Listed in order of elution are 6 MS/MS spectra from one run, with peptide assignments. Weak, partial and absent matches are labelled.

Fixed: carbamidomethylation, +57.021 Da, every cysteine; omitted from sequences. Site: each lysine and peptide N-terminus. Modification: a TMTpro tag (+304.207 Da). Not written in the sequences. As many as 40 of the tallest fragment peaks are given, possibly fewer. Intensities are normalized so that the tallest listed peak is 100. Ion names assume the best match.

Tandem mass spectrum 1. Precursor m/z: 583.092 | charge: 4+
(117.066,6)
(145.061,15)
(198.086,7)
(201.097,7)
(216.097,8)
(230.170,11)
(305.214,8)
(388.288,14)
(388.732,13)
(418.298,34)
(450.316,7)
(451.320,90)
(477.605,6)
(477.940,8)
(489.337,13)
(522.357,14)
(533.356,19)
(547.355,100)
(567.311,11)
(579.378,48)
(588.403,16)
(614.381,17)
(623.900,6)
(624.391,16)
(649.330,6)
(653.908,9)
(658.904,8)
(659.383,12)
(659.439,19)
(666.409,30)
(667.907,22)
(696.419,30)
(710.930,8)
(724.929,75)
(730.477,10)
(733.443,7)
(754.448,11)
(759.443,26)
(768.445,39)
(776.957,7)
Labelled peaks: internal GS-CO = 117.066, internal GS = 145.061, internal SQ-H2O = 198.086, internal SQ = 216.097, intact tag = 305.214, y5-H2O++ = 388.732, b1 = 418.298, y1 = 451.320, y2 = 522.357, b7++ = 547.355, y3 = 579.378, b9++ = 624.391, b10-H2O++ = 658.904, y4 = 666.409, b10++ = 667.907, b11++ = 696.419, b12++ = 724.929, b13-H2O++ = 759.443, b13++ = 768.445
Matches:
  LPSR(+28.03)PPLPGSGGSQSGAK (prob. 80%)
  something unlisted (prob. 20%)
Observed mass: 2328.339 Da

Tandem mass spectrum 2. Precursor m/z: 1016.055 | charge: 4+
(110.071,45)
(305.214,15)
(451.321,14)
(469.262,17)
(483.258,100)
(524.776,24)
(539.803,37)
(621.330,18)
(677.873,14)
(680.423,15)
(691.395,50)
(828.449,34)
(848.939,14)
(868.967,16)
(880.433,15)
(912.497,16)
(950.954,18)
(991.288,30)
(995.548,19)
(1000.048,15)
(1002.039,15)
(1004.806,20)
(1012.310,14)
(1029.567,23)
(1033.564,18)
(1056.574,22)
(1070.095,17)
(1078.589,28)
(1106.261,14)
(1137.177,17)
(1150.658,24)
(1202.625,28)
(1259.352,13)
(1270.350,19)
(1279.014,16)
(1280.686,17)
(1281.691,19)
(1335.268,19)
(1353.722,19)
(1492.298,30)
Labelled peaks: imm(H) = 110.071, intact tag = 305.214, y1 = 451.321, b6++ = 483.258, y6++ = 524.776, b7++ = 539.803, b8++ = 621.330, b9++ = 677.873, y3 = 680.423, b4 = 691.395, b5 = 828.449, b13-H2O++ = 868.967, b7 = 1078.589, b15++ = 1150.658, y8 = 1202.625, y18-NH3++ = 1280.686, y19++ = 1353.722
Matches:
  ALSDHHIYLEGTLLKPNM(+15.99)VTPGHACTQK selected as M+1 (prob. 80%)
  ALSDHHIYLEGTLLKP(+15.99)NMVTPGHACTQK selected as M+1 (prob. 5%)
  something unlisted (prob. 15%)
Protein: Fructose-bisphosphate aldolase A (ALDOA, P04075) | Taxon: Homo sapiens | Observed mass: 4060.191 Da (M+1 peak)

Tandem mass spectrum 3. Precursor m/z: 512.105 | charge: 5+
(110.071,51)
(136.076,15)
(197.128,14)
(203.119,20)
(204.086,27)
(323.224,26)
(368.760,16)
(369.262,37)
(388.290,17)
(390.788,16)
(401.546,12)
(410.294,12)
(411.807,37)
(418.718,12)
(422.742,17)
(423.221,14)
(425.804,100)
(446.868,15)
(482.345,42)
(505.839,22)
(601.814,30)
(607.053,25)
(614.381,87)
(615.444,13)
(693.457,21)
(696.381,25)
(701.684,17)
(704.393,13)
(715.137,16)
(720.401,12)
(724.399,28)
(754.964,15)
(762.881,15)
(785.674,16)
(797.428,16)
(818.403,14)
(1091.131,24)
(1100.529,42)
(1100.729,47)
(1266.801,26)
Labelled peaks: imm(H) = 110.071, imm(Y) = 136.076, b1++ = 369.262, internal PT(-18.01)LE = 423.221, b2++ = 425.804, b3++ = 482.345, y2 = 614.381, b7++ = 693.457, y10++ = 797.428
Matches:
  KIIPT(-18.01)LEEYQHYK (prob. 25%)
  KIIPTLE(-18.01)EYQHYK (prob. 10%)
  something unlisted (prob. 65%)
Observed mass: 2555.489 Da

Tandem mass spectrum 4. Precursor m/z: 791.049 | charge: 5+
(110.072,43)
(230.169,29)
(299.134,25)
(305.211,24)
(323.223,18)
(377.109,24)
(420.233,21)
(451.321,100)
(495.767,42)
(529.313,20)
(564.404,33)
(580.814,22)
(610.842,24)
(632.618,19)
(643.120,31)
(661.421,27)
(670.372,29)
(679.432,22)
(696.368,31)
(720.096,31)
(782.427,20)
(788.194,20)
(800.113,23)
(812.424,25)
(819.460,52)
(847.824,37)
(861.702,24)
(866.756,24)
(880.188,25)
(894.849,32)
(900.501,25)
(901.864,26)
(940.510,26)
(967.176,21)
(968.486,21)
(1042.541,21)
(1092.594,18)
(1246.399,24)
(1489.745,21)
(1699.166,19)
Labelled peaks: imm(H) = 110.072, internal TCD = 377.109, y4++ = 420.233, y1 = 451.321, b6++ = 495.767, y2 = 564.404, y3-H2O = 661.421, b9++ = 670.372, y3 = 679.432, y5 = 940.510
Matches:
  YIHSANVLHRDLKPSN(+0.98)LLLNTTCDLK selected as M+2 (prob. 55%)
  YIHSANVLHRDLKPSNLLLN(+0.98)TTCDLK selected as M+2 (prob. 30%)
  something unlisted (prob. 15%)
Observed mass: 3950.209 Da (M+2 peak)

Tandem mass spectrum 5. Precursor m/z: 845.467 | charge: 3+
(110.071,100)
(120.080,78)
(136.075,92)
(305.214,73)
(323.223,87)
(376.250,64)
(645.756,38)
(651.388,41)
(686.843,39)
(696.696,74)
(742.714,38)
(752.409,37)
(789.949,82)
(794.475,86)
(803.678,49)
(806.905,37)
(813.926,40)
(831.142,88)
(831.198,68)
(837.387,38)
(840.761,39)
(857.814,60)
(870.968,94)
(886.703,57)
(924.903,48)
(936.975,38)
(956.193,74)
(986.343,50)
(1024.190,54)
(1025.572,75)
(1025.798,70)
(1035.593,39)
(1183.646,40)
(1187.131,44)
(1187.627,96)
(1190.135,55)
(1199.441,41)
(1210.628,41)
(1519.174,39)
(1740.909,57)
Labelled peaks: -
Matches: none found
Observed mass: 2533.379 Da

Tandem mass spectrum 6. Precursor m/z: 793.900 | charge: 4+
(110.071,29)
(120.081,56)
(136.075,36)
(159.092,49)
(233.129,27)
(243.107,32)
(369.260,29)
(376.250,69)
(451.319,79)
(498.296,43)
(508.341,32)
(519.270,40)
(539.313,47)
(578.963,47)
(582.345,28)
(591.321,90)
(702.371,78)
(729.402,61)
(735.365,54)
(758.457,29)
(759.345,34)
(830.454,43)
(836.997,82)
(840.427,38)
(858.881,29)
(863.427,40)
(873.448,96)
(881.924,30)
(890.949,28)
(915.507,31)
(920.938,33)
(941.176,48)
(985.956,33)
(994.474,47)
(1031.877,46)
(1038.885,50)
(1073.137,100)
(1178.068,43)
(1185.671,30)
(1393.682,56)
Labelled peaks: imm(F) = 120.081, imm(Y) = 136.075, imm(W) = 159.092, b1 = 376.250, b2 = 539.313, y5 = 591.321, b3 = 702.371, y14++ = 863.427, b5 = 873.448
Matches:
  AYYNGISLFNNPVPYWEVQPATFR with a sodium ion in place of a proton (+21.982 Da) (unlocalised) (prob. 40%)
  something unlisted (prob. 60%)
Observed mass: 3171.571 Da

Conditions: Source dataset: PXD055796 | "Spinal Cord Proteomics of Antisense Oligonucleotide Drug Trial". Sample: Homo sapiens. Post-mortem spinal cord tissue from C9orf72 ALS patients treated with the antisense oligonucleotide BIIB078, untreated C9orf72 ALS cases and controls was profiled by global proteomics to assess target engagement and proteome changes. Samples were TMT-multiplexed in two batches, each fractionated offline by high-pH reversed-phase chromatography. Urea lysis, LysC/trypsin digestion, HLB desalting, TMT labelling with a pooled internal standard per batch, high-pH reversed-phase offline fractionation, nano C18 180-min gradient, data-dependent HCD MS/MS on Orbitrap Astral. Sample conditions: run type: fraction series; material: spinal cord tissue; extract: high-pH reversed-phase peptide fraction; fraction: 24. The protein sample was treated with trypsin for digestion. Instrument = Orbitrap Astral; fragmentation = HCD.